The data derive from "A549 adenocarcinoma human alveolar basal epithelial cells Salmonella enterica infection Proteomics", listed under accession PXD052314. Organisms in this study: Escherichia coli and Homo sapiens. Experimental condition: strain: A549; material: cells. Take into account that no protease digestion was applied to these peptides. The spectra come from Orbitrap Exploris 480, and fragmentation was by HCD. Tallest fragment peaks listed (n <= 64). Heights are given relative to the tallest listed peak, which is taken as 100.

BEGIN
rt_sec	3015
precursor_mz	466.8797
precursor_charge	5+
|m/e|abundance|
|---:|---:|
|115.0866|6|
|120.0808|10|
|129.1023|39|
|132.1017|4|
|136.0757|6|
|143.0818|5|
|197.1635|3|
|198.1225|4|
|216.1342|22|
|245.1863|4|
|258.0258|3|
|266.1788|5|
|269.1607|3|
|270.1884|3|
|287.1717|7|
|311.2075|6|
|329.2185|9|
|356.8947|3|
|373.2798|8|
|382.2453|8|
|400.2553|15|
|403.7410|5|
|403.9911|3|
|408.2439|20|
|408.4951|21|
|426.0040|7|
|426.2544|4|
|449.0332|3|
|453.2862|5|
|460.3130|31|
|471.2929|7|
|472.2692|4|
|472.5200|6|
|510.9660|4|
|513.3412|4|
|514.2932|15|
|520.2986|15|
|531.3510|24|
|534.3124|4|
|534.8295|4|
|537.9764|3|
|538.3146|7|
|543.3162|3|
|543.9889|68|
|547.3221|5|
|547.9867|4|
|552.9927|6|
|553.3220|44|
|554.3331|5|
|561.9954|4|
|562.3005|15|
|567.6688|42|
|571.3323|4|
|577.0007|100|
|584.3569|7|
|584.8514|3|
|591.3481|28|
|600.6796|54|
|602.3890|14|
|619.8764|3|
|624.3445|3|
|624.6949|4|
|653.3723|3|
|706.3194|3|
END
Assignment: RIYELRNKERISVAAASKLL
Match confidence: very high, 99%
PTMs: none | Molecular formula: C103H180N32O29 | Bond coverage: 9 of 19 | Protein: Proteasome subunit beta type-5 (PSMB5, P28074) | Residues: 123-142 | Species: Homo sapiens | Precursor neutral mass: 2329.362 Da
Peaks accounted for: internal AA-28 (115.0866) | y1 (132.1017) | imm(Y) (136.0757) | internal AA (143.0818) | internal SK-18 (198.1225) | internal SK (216.1342) | y2 (245.1863) | y5^2 (266.1788) | internal ASK-18 (269.1607) | internal ASK (287.1717) | internal SKL-18 (311.2075) | internal SKL (329.2185) | y3 (373.2798) | internal ASKL (400.2553) | y4 (460.3130) | y5-18 (513.3412) | b12^3 (520.2986) | y5 (531.3510) | b13^3 (553.3220) | b4 (562.3005) | b14^3 (577.0007) | b15^3 (600.6796) | y6 (602.3890) | b17^3 (653.3723)